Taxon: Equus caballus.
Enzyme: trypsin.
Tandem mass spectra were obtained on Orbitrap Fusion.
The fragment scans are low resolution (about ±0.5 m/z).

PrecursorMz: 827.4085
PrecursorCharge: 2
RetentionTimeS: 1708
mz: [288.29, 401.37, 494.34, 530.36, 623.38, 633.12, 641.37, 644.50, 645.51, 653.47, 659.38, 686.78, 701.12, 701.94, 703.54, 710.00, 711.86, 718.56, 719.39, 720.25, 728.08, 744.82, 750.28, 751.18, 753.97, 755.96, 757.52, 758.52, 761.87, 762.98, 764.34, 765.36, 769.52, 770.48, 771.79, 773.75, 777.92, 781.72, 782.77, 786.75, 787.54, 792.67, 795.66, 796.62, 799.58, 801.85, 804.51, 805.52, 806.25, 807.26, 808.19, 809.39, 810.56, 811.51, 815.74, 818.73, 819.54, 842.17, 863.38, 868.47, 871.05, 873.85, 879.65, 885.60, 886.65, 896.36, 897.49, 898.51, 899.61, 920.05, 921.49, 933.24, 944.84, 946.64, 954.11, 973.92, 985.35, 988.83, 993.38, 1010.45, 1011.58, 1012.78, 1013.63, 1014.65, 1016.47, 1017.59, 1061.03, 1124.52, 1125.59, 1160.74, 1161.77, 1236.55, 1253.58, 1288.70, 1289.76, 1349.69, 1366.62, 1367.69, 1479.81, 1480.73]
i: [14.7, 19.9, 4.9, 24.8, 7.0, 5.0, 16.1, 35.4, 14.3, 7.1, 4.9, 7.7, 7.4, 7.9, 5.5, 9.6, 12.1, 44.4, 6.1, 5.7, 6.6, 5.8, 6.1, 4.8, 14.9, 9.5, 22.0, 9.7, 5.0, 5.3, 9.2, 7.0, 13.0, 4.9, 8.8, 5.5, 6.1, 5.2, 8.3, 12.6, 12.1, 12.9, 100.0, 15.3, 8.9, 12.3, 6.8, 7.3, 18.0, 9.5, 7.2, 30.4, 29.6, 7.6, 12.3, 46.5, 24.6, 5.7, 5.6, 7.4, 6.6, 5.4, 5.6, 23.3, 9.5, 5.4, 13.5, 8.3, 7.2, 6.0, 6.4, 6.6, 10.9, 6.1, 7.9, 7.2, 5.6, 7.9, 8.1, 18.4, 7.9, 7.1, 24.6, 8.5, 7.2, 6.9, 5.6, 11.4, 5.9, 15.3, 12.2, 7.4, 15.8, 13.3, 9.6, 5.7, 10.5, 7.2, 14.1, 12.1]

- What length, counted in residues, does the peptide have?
  The peptide is 13 residues long.

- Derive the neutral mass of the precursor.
  Neutral mass = 2 × (m/z − 1.00728) = 1652.802 Da.

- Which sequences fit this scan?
  #1 FAM(ox)QM(ox)QQLNEILR | 99%

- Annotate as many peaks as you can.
  * 288.29 = y2
* 401.37 = y3
* 494.34 = b4
* 530.36 = y4
* 623.38 = b5-H2O
* 641.37 = b5
* 644.50 = y5
* 645.51 = y5 isotope
* 718.56 = y11++
* 753.97 = y12++
* 757.52 = y6
* 758.52 = y6 isotope
* 769.52 = b6
* 770.48 = b6 isotope
* 818.73 = precursor-H2O++
* 868.47 = y7-NH3
* 885.60 = y7
* 886.65 = y7 isotope
* 897.49 = b7
* 898.51 = b7 isotope
* 1010.45 = b8
* 1011.58 = b8 isotope
* 1013.63 = y8
* 1014.65 = y8 isotope
* 1124.52 = b9
* 1125.59 = b9 isotope
* 1160.74 = y9
* 1161.77 = y9 isotope
* 1236.55 = b10-NH3
* 1253.58 = b10
* 1288.70 = y10
* 1289.76 = y10 isotope
* 1349.69 = b11-NH3
* 1366.62 = b11
* 1367.69 = b11 isotope
* 1479.81 = b12
* 1480.73 = b12 isotope

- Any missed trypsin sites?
  None present.